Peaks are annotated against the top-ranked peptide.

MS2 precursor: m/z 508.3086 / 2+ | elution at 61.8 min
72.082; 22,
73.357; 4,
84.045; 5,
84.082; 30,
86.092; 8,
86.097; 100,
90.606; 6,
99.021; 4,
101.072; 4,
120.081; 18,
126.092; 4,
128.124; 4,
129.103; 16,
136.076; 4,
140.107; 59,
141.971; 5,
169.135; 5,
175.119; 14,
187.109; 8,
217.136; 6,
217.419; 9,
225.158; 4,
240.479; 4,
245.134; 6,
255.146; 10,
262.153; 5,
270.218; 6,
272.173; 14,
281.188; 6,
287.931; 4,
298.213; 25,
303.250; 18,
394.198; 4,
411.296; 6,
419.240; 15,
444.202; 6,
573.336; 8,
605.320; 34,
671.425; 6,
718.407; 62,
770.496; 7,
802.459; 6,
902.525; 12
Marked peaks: y1 = 175.119 | y2 = 272.173 | y3 = 419.240 | y4 = 605.320 | y5 = 718.407 | y6 = 902.525 | b2 = 298.213 | b3 = 411.296 | y2-NH3 = 255.146 | b2-NH3 = 281.188 | a2 = 270.218 | Imm-L/I = 86.097 | Imm-F = 120.081
Match: LK(prop)LWFPR (good)
Modified residues: propionylation on K2
Precursor mass error: +1.2 ppm
Matched intensity: 53%
Source protein: Evolutionarily conserved signaling intermediate in Toll pathway, mitochondrial (ECSIT, Q9BQ95)
Organism: Homo sapiens

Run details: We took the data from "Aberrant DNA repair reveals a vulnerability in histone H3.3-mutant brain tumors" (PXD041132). This sample is of Homo sapiens origin. The enzyme used for digestion was trypsin. The instrument in this experiment was Q Exactive HF; ions were fragmented by HCD.